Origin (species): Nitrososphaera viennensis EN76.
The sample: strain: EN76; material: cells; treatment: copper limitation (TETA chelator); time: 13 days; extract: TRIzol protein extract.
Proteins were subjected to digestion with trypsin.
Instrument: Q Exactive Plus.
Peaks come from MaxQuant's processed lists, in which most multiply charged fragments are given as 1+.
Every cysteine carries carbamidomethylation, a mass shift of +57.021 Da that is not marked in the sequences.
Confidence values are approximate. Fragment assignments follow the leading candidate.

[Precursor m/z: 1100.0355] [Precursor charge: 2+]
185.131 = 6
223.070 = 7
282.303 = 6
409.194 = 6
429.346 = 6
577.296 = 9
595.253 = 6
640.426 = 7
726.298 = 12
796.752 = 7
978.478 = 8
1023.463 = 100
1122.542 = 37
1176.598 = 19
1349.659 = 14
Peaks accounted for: y3 (409.194), y5 (595.253), y6 (726.298), y9 (1023.463), y10 (1122.542), y12 (1349.659), b5 (577.296), b8 (978.478), b10 (1176.598)
Hits:
1. DKYGLSWQVVPTVMGEMMK (prob. 90%)
PTMs: none
Formula: C98H155N23O28S3
Calculated mass: 2198.0574 Da
Error: -0.4 ppm
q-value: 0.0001
Source protein: 3-demethylubiquinone-9 3-methyltransferase (NVIE_028870, A0A060HVT4)
Neutral mass: 2198.056 Da